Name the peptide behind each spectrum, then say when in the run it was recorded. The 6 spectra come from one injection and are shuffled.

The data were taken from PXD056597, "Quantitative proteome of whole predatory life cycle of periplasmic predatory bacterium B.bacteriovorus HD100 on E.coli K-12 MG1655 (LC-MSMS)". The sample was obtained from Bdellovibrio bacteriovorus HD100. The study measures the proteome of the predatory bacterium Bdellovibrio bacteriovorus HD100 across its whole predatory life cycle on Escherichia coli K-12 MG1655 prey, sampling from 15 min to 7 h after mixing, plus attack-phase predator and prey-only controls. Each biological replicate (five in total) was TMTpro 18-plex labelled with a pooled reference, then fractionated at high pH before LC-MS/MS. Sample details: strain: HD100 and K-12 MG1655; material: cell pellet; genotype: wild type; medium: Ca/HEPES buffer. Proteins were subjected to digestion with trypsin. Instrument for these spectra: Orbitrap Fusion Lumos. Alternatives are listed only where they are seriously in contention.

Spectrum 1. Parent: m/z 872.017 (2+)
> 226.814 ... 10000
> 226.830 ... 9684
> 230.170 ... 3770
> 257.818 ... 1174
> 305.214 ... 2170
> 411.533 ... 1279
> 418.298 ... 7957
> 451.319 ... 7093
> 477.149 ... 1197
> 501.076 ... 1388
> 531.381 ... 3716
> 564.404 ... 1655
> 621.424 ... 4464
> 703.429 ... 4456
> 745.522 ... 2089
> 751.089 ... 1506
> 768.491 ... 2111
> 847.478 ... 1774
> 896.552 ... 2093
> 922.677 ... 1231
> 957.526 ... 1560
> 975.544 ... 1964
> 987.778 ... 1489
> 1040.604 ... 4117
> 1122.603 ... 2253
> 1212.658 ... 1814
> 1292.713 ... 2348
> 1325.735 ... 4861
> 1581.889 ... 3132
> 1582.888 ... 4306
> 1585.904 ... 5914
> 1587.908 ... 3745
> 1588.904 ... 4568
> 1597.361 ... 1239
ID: [+304.2071]-LLGDGSQFGIK[+304.2071]
Match probability: 99%
Ion assignments:
> 226.814 ... 10000 none
> 226.830 ... 9684 none
> 230.170 ... 3770 none
> 257.818 ... 1174 none
> 305.214 ... 2170 cleaved tag
> 411.533 ... 1279 none
> 418.298 ... 7957 b(1)
> 451.319 ... 7093 y(1)
> 477.149 ... 1197 none
> 501.076 ... 1388 none
> 531.381 ... 3716 b(2)
> 564.404 ... 1655 y(2)
> 621.424 ... 4464 y(3)
> 703.429 ... 4456 b(4)
> 745.522 ... 2089 none
> 751.089 ... 1506 none
> 768.491 ... 2111 y(4)
> 847.478 ... 1774 b(6)
> 896.552 ... 2093 y(5)
> 922.677 ... 1231 none
> 957.526 ... 1560 b(7)-18
> 975.544 ... 1964 b(7)
> 987.778 ... 1489 none
> 1040.604 ... 4117 y(7)
> 1122.603 ... 2253 b(8)
> 1212.658 ... 1814 y(9)
> 1292.713 ... 2348 b(10)
> 1325.735 ... 4861 y(10)
> 1581.889 ... 3132 none
> 1582.888 ... 4306 none
> 1585.904 ... 5914 none
> 1587.908 ... 3745 none
> 1588.904 ... 4568 none
> 1597.361 ... 1239 none
Eluted at 79.1 min

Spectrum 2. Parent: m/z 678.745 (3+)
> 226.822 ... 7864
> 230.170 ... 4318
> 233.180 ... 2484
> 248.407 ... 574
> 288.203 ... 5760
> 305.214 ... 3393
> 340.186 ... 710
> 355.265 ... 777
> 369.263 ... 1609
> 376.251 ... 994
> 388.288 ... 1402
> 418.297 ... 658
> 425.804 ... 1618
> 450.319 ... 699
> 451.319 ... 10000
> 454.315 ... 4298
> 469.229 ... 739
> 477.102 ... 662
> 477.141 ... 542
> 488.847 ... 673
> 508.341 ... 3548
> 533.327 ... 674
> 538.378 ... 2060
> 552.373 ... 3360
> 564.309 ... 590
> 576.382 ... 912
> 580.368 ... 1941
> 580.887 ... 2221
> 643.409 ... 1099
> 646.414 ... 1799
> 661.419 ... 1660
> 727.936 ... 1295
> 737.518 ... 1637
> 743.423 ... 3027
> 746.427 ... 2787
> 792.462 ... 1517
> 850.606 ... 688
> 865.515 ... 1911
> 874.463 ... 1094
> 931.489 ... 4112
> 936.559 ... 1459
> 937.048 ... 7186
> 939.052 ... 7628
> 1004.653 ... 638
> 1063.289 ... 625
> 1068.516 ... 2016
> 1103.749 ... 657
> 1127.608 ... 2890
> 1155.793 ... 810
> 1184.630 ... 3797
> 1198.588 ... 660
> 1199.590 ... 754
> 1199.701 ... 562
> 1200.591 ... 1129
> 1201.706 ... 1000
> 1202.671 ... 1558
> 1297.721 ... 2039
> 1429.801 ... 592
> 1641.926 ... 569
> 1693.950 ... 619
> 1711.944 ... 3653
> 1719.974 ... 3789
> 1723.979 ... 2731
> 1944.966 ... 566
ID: [+304.2071]-K[+304.2071]LGPVGMYEK[+304.2071]
Match probability: 99%
Ion assignments:
> 226.822 ... 7864 none
> 230.170 ... 4318 none
> 233.180 ... 2484 none
> 248.407 ... 574 none
> 288.203 ... 5760 none
> 305.214 ... 3393 cleaved tag
> 340.186 ... 710 none
> 355.265 ... 777 none
> 369.263 ... 1609 b(1)^2
> 376.251 ... 994 none
> 388.288 ... 1402 none
> 418.297 ... 658 none
> 425.804 ... 1618 b(2)^2
> 450.319 ... 699 none
> 451.319 ... 10000 y(1)
> 454.315 ... 4298 b(3)^2
> 469.229 ... 739 none
> 477.102 ... 662 none
> 477.141 ... 542 none
> 488.847 ... 673 none
> 508.341 ... 3548 none
> 533.327 ... 674 none
> 538.378 ... 2060 none
> 552.373 ... 3360 b(5)^2
> 564.309 ... 590 y(7)^2
> 576.382 ... 912 none
> 580.368 ... 1941 y(2)
> 580.887 ... 2221 b(6)^2
> 643.409 ... 1099 none
> 646.414 ... 1799 b(7)^2
> 661.419 ... 1660 none
> 727.936 ... 1295 b(8)^2
> 737.518 ... 1637 b(1)
> 743.423 ... 3027 y(3)
> 746.427 ... 2787 none
> 792.462 ... 1517 b(9)^2
> 850.606 ... 688 b(2)
> 865.515 ... 1911 none
> 874.463 ... 1094 y(4)
> 931.489 ... 4112 y(5)
> 936.559 ... 1459 none
> 937.048 ... 7186 none
> 939.052 ... 7628 none
> 1004.653 ... 638 none
> 1063.289 ... 625 none
> 1068.516 ... 2016 none
> 1103.749 ... 657 b(5)
> 1127.608 ... 2890 y(7)
> 1155.793 ... 810 none
> 1184.630 ... 3797 y(8)
> 1198.588 ... 660 none
> 1199.590 ... 754 none
> 1199.701 ... 562 none
> 1200.591 ... 1129 none
> 1201.706 ... 1000 none
> 1202.671 ... 1558 none
> 1297.721 ... 2039 y(9)
> 1429.801 ... 592 none
> 1641.926 ... 569 none
> 1693.950 ... 619 none
> 1711.944 ... 3653 none
> 1719.974 ... 3789 none
> 1723.979 ... 2731 none
> 1944.966 ... 566 none
Eluted at 64.0 min

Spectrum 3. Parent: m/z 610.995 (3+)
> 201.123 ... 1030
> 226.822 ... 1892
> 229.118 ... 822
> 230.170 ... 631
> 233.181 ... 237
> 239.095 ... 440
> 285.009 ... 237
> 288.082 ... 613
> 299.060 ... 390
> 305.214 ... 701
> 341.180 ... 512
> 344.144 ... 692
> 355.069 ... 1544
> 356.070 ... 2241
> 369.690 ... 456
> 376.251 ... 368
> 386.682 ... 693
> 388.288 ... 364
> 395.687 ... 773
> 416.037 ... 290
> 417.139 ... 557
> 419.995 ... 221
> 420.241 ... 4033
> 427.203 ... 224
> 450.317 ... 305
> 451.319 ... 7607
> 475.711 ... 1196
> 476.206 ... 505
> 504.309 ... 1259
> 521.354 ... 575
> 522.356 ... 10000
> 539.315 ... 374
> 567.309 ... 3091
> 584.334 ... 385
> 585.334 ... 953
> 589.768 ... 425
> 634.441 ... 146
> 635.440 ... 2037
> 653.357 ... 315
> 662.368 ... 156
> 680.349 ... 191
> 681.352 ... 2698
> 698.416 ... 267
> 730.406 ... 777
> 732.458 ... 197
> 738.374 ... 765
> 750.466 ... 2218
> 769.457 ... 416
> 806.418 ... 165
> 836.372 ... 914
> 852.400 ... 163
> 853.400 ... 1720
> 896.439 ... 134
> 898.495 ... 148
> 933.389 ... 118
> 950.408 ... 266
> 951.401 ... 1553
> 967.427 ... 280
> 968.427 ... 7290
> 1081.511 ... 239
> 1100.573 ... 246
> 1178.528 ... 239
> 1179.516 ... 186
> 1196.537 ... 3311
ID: [+304.2071]-DFNGDDLDLAK[+304.2071]
Match probability: 99%
Ion assignments:
> 201.123 ... 1030 internal DL-28
> 226.822 ... 1892 none
> 229.118 ... 822 internal DL
> 230.170 ... 631 none
> 233.181 ... 237 none
> 239.095 ... 440 none
> 285.009 ... 237 none
> 288.082 ... 613 internal GDD
> 299.060 ... 390 none
> 305.214 ... 701 cleaved tag
> 341.180 ... 512 none
> 344.144 ... 692 internal DDL
> 355.069 ... 1544 none
> 356.070 ... 2241 none
> 369.690 ... 456 none
> 376.251 ... 368 none
> 386.682 ... 693 none
> 388.288 ... 364 none
> 395.687 ... 773 none
> 416.037 ... 290 none
> 417.139 ... 557 none
> 419.995 ... 221 none
> 420.241 ... 4033 b(1)
> 427.203 ... 224 none
> 450.317 ... 305 none
> 451.319 ... 7607 y(1)
> 475.711 ... 1196 none
> 476.206 ... 505 none
> 504.309 ... 1259 none
> 521.354 ... 575 none
> 522.356 ... 10000 y(2)
> 539.315 ... 374 a(2)
> 567.309 ... 3091 b(2)
> 584.334 ... 385 none
> 585.334 ... 953 none
> 589.768 ... 425 none
> 634.441 ... 146 none
> 635.440 ... 2037 y(3)
> 653.357 ... 315 a(3)
> 662.368 ... 156 none
> 680.349 ... 191 none
> 681.352 ... 2698 b(3)
> 698.416 ... 267 none
> 730.406 ... 777 none
> 732.458 ... 197 y(4)-18
> 738.374 ... 765 b(4)
> 750.466 ... 2218 y(4)
> 769.457 ... 416 none
> 806.418 ... 165 none
> 836.372 ... 914 b(5)-17
> 852.400 ... 163 none
> 853.400 ... 1720 b(5)
> 896.439 ... 134 none
> 898.495 ... 148 none
> 933.389 ... 118 none
> 950.408 ... 266 b(6)-18
> 951.401 ... 1553 b(6)-17
> 967.427 ... 280 none
> 968.427 ... 7290 b(6)
> 1081.511 ... 239 b(7)
> 1100.573 ... 246 none
> 1178.528 ... 239 b(8)-18
> 1179.516 ... 186 b(8)-17
> 1196.537 ... 3311 b(8)
Eluted at 68.8 min

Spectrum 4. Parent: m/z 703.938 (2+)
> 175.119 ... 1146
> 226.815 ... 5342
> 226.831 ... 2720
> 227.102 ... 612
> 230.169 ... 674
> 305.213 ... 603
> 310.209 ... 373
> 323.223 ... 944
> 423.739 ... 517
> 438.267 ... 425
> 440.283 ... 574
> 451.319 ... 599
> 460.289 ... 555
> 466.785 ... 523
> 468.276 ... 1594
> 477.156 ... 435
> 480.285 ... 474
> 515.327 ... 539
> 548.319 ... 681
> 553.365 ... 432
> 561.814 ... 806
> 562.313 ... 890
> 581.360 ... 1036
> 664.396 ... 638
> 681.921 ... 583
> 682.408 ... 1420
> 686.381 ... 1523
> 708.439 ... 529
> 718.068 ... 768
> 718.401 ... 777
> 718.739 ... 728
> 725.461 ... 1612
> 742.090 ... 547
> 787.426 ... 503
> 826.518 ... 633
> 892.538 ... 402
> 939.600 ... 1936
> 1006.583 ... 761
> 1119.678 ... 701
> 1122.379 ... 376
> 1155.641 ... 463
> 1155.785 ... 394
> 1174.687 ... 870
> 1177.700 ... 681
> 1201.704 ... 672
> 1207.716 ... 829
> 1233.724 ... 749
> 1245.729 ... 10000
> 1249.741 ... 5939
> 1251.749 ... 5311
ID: [+304.2071]-YLTPIGGLIR
Match probability: 99%
Ion assignments:
> 175.119 ... 1146 y(1)
> 226.815 ... 5342 none
> 226.831 ... 2720 none
> 227.102 ... 612 none
> 230.169 ... 674 none
> 305.213 ... 603 cleaved tag
> 310.209 ... 373 none
> 323.223 ... 944 none
> 423.739 ... 517 none
> 438.267 ... 425 internal PIGGL
> 440.283 ... 574 a(1)
> 451.319 ... 599 none
> 460.289 ... 555 none
> 466.785 ... 523 none
> 468.276 ... 1594 b(1)
> 477.156 ... 435 none
> 480.285 ... 474 none
> 515.327 ... 539 y(5)
> 548.319 ... 681 none
> 553.365 ... 432 a(2)
> 561.814 ... 806 none
> 562.313 ... 890 none
> 581.360 ... 1036 b(2)
> 664.396 ... 638 b(3)-18
> 681.921 ... 583 none
> 682.408 ... 1420 b(3)
> 686.381 ... 1523 none
> 708.439 ... 529 y(7)-17
> 718.068 ... 768 none
> 718.401 ... 777 none
> 718.739 ... 728 none
> 725.461 ... 1612 y(7)
> 742.090 ... 547 none
> 787.426 ... 503 none
> 826.518 ... 633 y(8)
> 892.538 ... 402 b(5)
> 939.600 ... 1936 y(9)
> 1006.583 ... 761 b(7)
> 1119.678 ... 701 b(8)
> 1122.379 ... 376 none
> 1155.641 ... 463 none
> 1155.785 ... 394 none
> 1174.687 ... 870 none
> 1177.700 ... 681 none
> 1201.704 ... 672 none
> 1207.716 ... 829 none
> 1233.724 ... 749 none
> 1245.729 ... 10000 none
> 1249.741 ... 5939 none
> 1251.749 ... 5311 none
Eluted at 82.7 min

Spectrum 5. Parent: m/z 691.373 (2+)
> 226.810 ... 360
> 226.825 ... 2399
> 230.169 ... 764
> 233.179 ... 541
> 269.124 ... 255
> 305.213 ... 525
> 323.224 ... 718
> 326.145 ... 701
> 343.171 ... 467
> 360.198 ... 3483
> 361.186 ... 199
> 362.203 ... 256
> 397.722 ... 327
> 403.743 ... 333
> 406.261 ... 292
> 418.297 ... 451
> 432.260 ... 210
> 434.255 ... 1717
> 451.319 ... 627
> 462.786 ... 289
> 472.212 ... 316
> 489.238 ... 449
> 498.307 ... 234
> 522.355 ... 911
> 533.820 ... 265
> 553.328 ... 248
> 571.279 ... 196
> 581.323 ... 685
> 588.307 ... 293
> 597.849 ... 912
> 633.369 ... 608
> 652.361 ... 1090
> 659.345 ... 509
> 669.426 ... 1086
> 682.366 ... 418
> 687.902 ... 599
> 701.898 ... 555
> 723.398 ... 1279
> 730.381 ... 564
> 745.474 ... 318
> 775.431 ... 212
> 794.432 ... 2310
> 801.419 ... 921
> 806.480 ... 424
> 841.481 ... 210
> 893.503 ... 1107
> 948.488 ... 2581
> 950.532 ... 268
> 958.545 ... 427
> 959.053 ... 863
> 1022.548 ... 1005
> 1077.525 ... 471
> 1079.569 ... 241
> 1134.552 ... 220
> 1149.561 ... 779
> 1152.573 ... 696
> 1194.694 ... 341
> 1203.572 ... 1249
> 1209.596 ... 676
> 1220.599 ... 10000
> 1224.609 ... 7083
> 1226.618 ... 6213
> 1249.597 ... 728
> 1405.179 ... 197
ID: [+304.2071]-EFAAAVEGQR
Match probability: 99%
Ion assignments:
> 226.810 ... 360 none
> 226.825 ... 2399 none
> 230.169 ... 764 none
> 233.179 ... 541 none
> 269.124 ... 255 none
> 305.213 ... 525 cleaved tag
> 323.224 ... 718 none
> 326.145 ... 701 none
> 343.171 ... 467 y(3)-17
> 360.198 ... 3483 y(3)
> 361.186 ... 199 internal FAAA
> 362.203 ... 256 none
> 397.722 ... 327 none
> 403.743 ... 333 none
> 406.261 ... 292 a(1)
> 418.297 ... 451 none
> 432.260 ... 210 none
> 434.255 ... 1717 b(1)
> 451.319 ... 627 none
> 462.786 ... 289 none
> 472.212 ... 316 y(4)-17
> 489.238 ... 449 y(4)
> 498.307 ... 234 none
> 522.355 ... 911 none
> 533.820 ... 265 none
> 553.328 ... 248 a(2)
> 571.279 ... 196 y(5)-17
> 581.323 ... 685 b(2)
> 588.307 ... 293 y(5)
> 597.849 ... 912 none
> 633.369 ... 608 none
> 652.361 ... 1090 b(3)
> 659.345 ... 509 y(6)
> 669.426 ... 1086 none
> 682.366 ... 418 prec-18^2
> 687.902 ... 599 none
> 701.898 ... 555 none
> 723.398 ... 1279 b(4)
> 730.381 ... 564 y(7)
> 745.474 ... 318 none
> 775.431 ... 212 none
> 794.432 ... 2310 b(5)
> 801.419 ... 921 y(8)
> 806.480 ... 424 none
> 841.481 ... 210 none
> 893.503 ... 1107 b(6)
> 948.488 ... 2581 y(9)
> 950.532 ... 268 none
> 958.545 ... 427 none
> 959.053 ... 863 none
> 1022.548 ... 1005 b(7)
> 1077.525 ... 471 none
> 1079.569 ... 241 b(8)
> 1134.552 ... 220 none
> 1149.561 ... 779 none
> 1152.573 ... 696 none
> 1194.694 ... 341 none
> 1203.572 ... 1249 none
> 1209.596 ... 676 none
> 1220.599 ... 10000 none
> 1224.609 ... 7083 none
> 1226.618 ... 6213 none
> 1249.597 ... 728 none
> 1405.179 ... 197 none
Eluted at 53.0 min

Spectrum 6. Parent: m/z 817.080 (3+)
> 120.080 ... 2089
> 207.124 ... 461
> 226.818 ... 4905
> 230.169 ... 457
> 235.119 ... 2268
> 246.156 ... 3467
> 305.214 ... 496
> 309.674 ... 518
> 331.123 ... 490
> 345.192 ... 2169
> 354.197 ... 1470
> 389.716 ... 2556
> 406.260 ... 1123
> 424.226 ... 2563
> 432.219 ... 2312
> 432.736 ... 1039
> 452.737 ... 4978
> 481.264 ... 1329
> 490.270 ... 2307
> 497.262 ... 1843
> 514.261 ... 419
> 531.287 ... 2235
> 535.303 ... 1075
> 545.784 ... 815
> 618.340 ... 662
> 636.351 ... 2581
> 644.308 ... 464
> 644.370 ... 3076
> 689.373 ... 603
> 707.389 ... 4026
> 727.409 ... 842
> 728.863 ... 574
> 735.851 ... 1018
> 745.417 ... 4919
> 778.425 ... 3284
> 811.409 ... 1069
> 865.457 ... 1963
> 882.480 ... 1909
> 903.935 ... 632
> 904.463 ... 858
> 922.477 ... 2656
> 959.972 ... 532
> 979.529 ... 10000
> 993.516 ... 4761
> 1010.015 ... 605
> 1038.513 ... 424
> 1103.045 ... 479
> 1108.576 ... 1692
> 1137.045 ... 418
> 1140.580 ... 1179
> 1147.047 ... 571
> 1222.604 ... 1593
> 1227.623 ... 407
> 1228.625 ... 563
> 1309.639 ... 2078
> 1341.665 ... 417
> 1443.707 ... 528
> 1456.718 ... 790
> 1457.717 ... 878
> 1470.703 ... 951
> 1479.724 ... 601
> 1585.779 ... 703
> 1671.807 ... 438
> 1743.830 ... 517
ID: [+304.2071]-TETAASGAFSNEPHTLVGEAR
Match probability: 99%
Ion assignments:
> 120.080 ... 2089 immonium F
> 207.124 ... 461 internal PH-28
> 226.818 ... 4905 none
> 230.169 ... 457 none
> 235.119 ... 2268 internal PH
> 246.156 ... 3467 y(2)
> 305.214 ... 496 cleaved tag
> 309.674 ... 518 none
> 331.123 ... 490 internal SNE
> 345.192 ... 2169 none
> 354.197 ... 1470 none
> 389.716 ... 2556 none
> 406.260 ... 1123 b(1)
> 424.226 ... 2563 none
> 432.219 ... 2312 y(4)
> 432.736 ... 1039 y(8)-18^2
> 452.737 ... 4978 none
> 481.264 ... 1329 y(9)-18^2
> 490.270 ... 2307 y(9)^2
> 497.262 ... 1843 none
> 514.261 ... 419 y(5)-17
> 531.287 ... 2235 y(5)
> 535.303 ... 1075 b(2)
> 545.784 ... 815 y(10)-18^2
> 618.340 ... 662 b(3)-18
> 636.351 ... 2581 b(3)
> 644.308 ... 464 none
> 644.370 ... 3076 y(6)
> 689.373 ... 603 b(4)-18
> 707.389 ... 4026 b(4)
> 727.409 ... 842 y(7)-18
> 728.863 ... 574 y(13)^2
> 735.851 ... 1018 none
> 745.417 ... 4919 y(7)
> 778.425 ... 3284 b(5)
> 811.409 ... 1069 prec-17^3
> 865.457 ... 1963 b(6)
> 882.480 ... 1909 y(8)
> 903.935 ... 632 none
> 904.463 ... 858 b(7)-18
> 922.477 ... 2656 b(7)
> 959.972 ... 532 b(16)^2
> 979.529 ... 10000 y(9)
> 993.516 ... 4761 b(8)
> 1010.015 ... 605 none
> 1038.513 ... 424 none
> 1103.045 ... 479 none
> 1108.576 ... 1692 y(10)
> 1137.045 ... 418 none
> 1140.580 ... 1179 b(9)
> 1147.047 ... 571 none
> 1222.604 ... 1593 y(11)
> 1227.623 ... 407 b(10)
> 1228.625 ... 563 b(10)+i
> 1309.639 ... 2078 y(12)
> 1341.665 ... 417 b(11)
> 1443.707 ... 528 none
> 1456.718 ... 790 y(13)
> 1457.717 ... 878 y(13)+i
> 1470.703 ... 951 b(12)
> 1479.724 ... 601 none
> 1585.779 ... 703 none
> 1671.807 ... 438 y(16)
> 1743.830 ... 517 none
Eluted at 54.0 min